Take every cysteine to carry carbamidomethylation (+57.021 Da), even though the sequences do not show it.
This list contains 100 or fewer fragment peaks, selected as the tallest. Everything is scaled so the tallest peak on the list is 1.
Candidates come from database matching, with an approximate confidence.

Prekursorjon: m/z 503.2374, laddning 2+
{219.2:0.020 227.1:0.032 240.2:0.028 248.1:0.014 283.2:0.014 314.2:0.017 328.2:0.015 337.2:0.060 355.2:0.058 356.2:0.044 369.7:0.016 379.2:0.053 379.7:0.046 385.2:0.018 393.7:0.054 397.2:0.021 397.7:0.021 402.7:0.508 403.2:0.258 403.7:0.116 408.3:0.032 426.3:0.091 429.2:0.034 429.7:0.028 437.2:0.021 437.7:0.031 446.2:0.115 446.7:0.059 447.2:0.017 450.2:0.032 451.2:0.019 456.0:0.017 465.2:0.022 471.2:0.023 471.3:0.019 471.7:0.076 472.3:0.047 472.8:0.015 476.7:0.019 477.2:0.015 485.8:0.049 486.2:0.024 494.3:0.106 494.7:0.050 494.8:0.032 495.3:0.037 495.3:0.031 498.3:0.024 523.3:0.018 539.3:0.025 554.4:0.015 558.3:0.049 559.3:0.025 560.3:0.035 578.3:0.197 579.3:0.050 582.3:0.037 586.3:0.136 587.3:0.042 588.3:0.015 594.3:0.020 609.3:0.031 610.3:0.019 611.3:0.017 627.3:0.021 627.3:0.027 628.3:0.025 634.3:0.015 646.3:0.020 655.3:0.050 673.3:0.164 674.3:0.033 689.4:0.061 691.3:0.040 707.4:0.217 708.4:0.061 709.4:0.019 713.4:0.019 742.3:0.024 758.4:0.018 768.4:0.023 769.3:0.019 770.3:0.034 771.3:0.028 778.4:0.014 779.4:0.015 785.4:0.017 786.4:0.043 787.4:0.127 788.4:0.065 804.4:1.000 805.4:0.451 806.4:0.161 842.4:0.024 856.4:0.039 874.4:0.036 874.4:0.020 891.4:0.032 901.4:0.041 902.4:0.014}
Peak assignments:
804.4 y7
402.7 y7(2+)
805.4 y7 M+1
707.4 y6
578.3 y5
787.4 b7
446.2 y8(2+)
494.3 precursor-18(2+)
788.4 b7 M+1
708.4 y6 M+1
689.4 y6-18
379.2 y3
579.3 y5 M+1
786.4 y7-18
856.4 b8-18
560.3 y5-18
770.3 b7-17
891.4 y8
450.2 y4
609.3 b6-18
627.3 b6
539.3 b5-17
219.2 y2
Best candidate: NSPEKACSL [high, 99%]
PTMs: only the fixed ones; Formula: C40H68N12O16S; Calculated mass: 1004.4597 Da; Explained intensity: 53%; Cleavages seen: 7 of 8; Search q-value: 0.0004; Precursor neutral mass: 1004.460 Da; Order taken from the database: S8-L9

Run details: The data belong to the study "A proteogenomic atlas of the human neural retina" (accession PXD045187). The sample was prepared from Homo sapiens. Experimental condition: material: neural retina; clinical group: healthy (no visual impairment). The peptides result from digestion with chymotrypsin. Note that the instrument was timsTOF Pro 2. MS2 resolution: low (0.5 m/z tolerance).